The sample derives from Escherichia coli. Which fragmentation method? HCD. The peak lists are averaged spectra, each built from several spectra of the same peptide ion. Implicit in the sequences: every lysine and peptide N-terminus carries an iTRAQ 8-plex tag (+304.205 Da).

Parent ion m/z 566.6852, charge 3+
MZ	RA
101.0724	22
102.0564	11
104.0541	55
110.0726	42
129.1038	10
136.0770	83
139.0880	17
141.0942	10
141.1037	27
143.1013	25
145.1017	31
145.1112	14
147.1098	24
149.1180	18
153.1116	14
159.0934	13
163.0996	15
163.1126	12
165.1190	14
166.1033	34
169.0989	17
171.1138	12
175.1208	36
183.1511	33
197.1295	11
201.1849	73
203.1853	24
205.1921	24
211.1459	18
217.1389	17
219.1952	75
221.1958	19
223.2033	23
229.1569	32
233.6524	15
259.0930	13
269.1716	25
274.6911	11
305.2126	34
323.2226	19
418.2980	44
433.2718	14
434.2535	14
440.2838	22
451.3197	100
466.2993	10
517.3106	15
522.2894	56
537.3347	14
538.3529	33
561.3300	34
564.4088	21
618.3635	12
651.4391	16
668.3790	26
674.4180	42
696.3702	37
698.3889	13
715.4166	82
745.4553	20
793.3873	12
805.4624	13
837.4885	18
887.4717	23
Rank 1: QGALYPLLSK
Estimated confidence: almost certain, 99%
Modifications: only the fixed ones | Elemental formula: C65[13C]14H132N18[15N]2O20 | Theoretical neutral mass: 1697.0337 Da | Explained intensity: 23% | Protein: tRNA 5-methylaminomethyl-2-thiouridine biosynthesis bifunctional protein MnmC (mnmC, P77182) | Residues: 308-317
Fragment assignments:
y1: 451.3197
y2: 538.3529
y3: 651.4391
b1: 433.2718
b3: 561.3300
b4: 674.4180
b5: 837.4885
imm(Q): 101.0724
imm(Y): 136.0770
whole tag: 305.2126